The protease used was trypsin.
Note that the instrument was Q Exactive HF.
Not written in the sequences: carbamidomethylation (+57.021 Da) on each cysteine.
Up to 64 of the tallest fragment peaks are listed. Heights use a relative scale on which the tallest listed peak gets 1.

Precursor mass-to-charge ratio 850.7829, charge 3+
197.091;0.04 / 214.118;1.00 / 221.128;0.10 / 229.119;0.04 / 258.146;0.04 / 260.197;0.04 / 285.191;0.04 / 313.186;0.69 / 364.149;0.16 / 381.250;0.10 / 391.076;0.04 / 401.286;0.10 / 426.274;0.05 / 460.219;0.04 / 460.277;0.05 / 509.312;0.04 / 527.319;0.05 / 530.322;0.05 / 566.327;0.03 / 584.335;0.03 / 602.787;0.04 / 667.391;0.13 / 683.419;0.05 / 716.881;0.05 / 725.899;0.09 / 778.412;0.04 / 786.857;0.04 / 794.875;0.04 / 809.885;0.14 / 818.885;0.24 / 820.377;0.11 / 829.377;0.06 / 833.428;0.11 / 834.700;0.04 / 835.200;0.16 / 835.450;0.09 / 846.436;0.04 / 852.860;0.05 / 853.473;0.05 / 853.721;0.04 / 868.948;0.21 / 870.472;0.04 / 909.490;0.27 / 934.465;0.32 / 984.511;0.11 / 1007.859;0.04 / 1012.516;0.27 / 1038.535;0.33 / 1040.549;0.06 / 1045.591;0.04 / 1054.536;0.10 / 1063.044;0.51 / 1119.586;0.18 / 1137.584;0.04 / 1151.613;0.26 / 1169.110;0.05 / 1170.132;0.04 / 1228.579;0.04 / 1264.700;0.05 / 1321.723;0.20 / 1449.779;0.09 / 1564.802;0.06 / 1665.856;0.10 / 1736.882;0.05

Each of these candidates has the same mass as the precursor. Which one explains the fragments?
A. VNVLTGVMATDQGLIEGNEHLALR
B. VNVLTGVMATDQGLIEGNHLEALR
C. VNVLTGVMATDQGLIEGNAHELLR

Choice C (VNVLTGVMATDQGLIEGNAHELLR).

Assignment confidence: firm, 99%
Annotation:
197.091 → b2-NH3
214.118 → b2
258.146 → internal TGV
285.191 → a3
313.186 → b3
401.286 → y3
426.274 → b4
509.312 → b5-H2O
527.319 → b5
530.322 → y4
566.327 → b6-H2O
584.335 → b6
667.391 → y5
683.419 → b7
716.881 → y13-NH3 2+
833.428 → y15 2+
835.450 → y7-NH3
868.948 → y16 2+
909.490 → y8
934.465 → y17 2+
1012.516 → y19 2+
1038.535 → y9
1054.536 → y20-NH3 2+
1063.044 → y20 2+
1119.586 → y21 2+
1151.613 → y10
1169.110 → y22 2+
1264.700 → y11
1321.723 → y12
1449.779 → y13
1564.802 → y14
1665.856 → y15
1736.882 → y16